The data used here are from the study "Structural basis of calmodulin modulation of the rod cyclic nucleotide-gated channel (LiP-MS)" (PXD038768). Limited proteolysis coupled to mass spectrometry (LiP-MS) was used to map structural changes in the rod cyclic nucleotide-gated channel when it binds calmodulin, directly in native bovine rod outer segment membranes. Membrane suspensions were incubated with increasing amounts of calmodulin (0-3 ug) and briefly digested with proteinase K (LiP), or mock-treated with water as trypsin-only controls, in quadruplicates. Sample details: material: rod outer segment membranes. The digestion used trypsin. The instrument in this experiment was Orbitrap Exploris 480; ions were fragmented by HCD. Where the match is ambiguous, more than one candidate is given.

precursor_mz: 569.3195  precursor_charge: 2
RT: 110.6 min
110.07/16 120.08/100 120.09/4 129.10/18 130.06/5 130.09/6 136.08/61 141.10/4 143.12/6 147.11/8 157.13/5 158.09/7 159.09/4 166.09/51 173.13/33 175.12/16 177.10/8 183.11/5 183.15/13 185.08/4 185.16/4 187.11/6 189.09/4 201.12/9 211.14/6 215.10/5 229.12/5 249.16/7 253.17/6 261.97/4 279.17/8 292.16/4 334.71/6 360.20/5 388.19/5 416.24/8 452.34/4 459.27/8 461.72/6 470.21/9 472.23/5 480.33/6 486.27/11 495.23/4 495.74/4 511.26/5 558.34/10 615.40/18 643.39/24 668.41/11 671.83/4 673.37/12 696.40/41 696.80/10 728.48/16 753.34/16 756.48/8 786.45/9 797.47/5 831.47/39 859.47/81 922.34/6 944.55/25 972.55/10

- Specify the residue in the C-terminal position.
  Phenylalanine, written F.

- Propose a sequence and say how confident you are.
  TDLRPIYIF
Posterior probability: 0.98

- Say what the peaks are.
  166.09: y1, 279.17: y2, 486.27: b4, 292.16: b5^2, 696.40: b6, 859.47: b7, 972.55: b8, 189.09: a2, 668.41: a6, 831.47: a7, 944.55: a8, 183.15: int. PI-CO, 201.12: int. DL-CO, 211.14: int. PI, 229.12: int. DL, 480.33: int. LRPI, 120.08: imm(F), 136.08: imm(Y)

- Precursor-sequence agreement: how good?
  The theoretical value, m/z 569.3188, yields a relative error of +1.3 ppm.